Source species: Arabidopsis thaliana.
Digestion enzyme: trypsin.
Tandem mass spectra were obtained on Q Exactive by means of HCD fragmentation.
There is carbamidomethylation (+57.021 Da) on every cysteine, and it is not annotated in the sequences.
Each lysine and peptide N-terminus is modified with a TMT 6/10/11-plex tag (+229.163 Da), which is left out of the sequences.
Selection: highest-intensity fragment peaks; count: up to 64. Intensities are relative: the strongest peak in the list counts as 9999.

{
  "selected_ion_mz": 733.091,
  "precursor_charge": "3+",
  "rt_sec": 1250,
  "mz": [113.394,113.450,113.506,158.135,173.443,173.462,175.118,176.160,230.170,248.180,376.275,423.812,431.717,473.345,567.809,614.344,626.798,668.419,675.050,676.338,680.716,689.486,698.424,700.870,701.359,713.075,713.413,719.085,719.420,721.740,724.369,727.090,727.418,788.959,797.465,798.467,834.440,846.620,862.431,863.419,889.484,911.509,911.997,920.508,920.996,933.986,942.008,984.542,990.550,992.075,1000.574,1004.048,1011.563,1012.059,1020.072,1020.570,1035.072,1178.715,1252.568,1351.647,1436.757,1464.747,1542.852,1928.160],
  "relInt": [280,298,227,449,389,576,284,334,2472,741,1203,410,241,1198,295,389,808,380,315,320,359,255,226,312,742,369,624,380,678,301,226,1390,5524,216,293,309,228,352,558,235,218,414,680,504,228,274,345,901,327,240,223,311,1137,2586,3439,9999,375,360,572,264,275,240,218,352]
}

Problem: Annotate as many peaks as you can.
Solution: parent-NH3 3+ 727.418, whole tag 230.170, parent-H2O 3+ 727.090, y1 376.275, y4 2+ 473.345, b9 2+ 626.798, b9 1252.568, b5 862.431, b12 2+ 911.509, y3 2+ 423.812, y8 2+ 668.419, y3 846.620, b10 2+ 676.338, y10 2+ 797.465, b10 1351.647, b5 2+ 431.717, b11 1464.747, b11-NH3 2+ 724.369, y10-NH3 2+ 788.959

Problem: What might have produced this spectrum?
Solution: SMREEGGFEVIKK
P(correct): 99%

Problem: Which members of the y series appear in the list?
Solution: y1, y3, y4, y8 and y10.

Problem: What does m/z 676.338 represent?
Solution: Identity of m/z 676.338: b10 2+ - the first 10 residues (SMREEGGFEV), charge 2+.

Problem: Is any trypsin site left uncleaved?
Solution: 2 missed, following R3 and K12.

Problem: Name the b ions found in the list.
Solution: b5, b9, b10, b11 and b12.